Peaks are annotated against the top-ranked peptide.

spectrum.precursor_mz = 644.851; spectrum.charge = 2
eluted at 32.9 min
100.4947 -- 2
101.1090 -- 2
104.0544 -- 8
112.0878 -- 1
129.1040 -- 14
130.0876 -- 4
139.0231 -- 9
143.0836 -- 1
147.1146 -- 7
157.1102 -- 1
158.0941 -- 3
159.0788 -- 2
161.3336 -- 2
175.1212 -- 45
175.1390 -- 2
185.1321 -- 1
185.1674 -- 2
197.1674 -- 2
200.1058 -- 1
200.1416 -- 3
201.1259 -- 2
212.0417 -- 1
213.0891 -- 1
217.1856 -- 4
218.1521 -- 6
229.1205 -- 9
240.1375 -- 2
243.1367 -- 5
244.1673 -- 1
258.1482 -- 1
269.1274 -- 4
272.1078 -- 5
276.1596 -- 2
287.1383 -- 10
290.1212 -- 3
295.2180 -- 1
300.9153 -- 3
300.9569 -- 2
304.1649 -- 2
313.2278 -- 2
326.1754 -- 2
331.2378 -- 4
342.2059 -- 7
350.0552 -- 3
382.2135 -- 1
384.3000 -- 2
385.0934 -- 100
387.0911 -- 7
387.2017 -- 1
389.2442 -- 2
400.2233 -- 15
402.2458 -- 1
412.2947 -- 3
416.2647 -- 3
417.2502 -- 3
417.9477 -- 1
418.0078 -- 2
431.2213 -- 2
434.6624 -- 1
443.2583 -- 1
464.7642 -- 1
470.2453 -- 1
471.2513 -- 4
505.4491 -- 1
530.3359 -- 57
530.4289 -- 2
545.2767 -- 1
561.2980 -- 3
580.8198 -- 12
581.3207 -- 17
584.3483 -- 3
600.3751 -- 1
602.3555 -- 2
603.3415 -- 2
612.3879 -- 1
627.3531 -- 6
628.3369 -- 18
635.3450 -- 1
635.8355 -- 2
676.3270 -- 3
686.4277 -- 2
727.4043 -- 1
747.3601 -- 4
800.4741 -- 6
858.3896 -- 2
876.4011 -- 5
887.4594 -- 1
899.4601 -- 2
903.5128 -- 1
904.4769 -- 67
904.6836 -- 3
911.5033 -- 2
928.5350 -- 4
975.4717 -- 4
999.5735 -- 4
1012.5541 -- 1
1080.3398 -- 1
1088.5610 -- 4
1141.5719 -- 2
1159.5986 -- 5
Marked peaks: y1 = 147.1146; y2 = 218.1521; y3 = 331.2378; y6 = 686.4277; y7 = 800.4741; y8 = 928.5350; y9 = 999.5735; b2 = 159.0788; b3 = 290.1212; y1-H2O = 129.1040; y1-NH3 = 130.0876; y2-NH3 = 201.1259; y8-NH3 = 911.5033; b3-H2O = 272.1078; precursor-H2O^2+ = 635.8355; K immonium = 101.1090; M immonium = 104.0544
Best match: ASMAQNNQIIAK (confidence 90%)
Modifications: none | Elemental formula: C53H93N17O18S | Calculated monoisotopic mass: 1287.6605 Da | Matched intensity: 13% | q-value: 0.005 | Protein's organism: Leuconostoc gelidum | Observed mass: 1287.687 Da
Probable second peptide in the scan: KALVEADGDLEK [z=2] - b2 = 200.1416; y2 = 276.1596; b3 = 313.2278; y3 = 389.2442; b4 = 412.2947; y5 = 561.2980; y6 = 676.3270; b7 = 727.4043; y7 = 747.3601; y8 = 876.4011; b9 = 899.4601; y9 = 975.4717; y10 = 1088.5610; y11 = 1159.5986

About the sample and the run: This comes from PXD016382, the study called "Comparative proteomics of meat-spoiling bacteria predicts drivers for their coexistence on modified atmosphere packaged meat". The sample: material: bacterial cells; medium: meat simulation medium; time: exponential growth phase. Cleaved with trypsin. Spectra from Q Exactive HF-X, fragmentation method HCD.